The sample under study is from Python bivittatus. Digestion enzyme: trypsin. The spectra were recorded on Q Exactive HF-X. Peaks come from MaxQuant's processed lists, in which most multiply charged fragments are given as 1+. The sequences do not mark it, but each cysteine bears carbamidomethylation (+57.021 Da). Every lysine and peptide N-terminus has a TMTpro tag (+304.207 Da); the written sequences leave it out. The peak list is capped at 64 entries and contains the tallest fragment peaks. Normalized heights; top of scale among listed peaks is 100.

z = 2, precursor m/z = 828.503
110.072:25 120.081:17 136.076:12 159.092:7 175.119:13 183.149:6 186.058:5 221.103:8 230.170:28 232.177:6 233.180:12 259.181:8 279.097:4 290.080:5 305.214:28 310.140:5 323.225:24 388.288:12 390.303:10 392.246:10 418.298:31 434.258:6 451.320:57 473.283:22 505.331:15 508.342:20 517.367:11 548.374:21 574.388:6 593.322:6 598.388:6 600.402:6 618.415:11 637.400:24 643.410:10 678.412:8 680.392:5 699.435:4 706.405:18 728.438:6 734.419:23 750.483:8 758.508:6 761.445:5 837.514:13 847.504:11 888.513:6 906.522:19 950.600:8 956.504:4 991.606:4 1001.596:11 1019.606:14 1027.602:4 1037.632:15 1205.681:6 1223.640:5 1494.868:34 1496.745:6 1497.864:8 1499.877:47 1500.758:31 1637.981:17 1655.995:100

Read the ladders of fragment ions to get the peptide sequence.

A neutral mass of 1654.991 Da follows from the precursor at m/z 828.503 with charge 2+.

Start at 19.018 (water plus a proton) and follow the y series from the C-terminus:
y1 451.320: +432.302 = K(+304.21)
y2 637.400: +186.080 = W
y3 750.483: +113.083 = L/I
y4 837.514: +87.031 = S
y5 950.600: +113.086 = L/I
Subtracting the last y ion from MH+: 705.40 = a gap of unknown composition

From a start of one proton (1.007), the b ions read from the N-terminal end:
b1 392.246: +391.239 = S with the terminal +304.21
b ion 593.322: +201.076 = maybe N + S; order not shown
b ion 706.405: +113.083 = L/I
b ion 906.522: +200.117 = maybe L/I + S, or T + V; order not shown
b ion 1019.606: +113.084 = L/I
b ion 1205.681: +186.075 = W
From: last b ion; to: whole peptide (MH+ - H2O); difference: 432.31 = K(+304.21)

Sequence with mass gaps: S[201.076 Da]LLSLWK. Leu and Ile weigh the same, so both are written L.

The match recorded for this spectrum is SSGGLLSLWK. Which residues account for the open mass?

201.076 = SGG (calculated 201.075)
The whole peptide comes to 1654.990 Da, against 1654.991 measured.

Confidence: confident, 99%
Identified fragments: {"159.092": "Imm-W", "305.214": "intact tag", "392.246": "b(1)", "451.320": "y(1)", "593.322": "b(4)", "637.400": "y(2)", "678.412": "a(5)", "706.405": "b(5)", "750.483": "y(3)", "837.514": "y(4)", "888.513": "b(7)-H2O", "906.522": "b(7)", "950.600": "y(5)", "991.606": "a(8)", "1001.596": "b(8)-H2O", "1019.606": "b(8)", "1205.681": "b(9)", "1655.995": "parent"}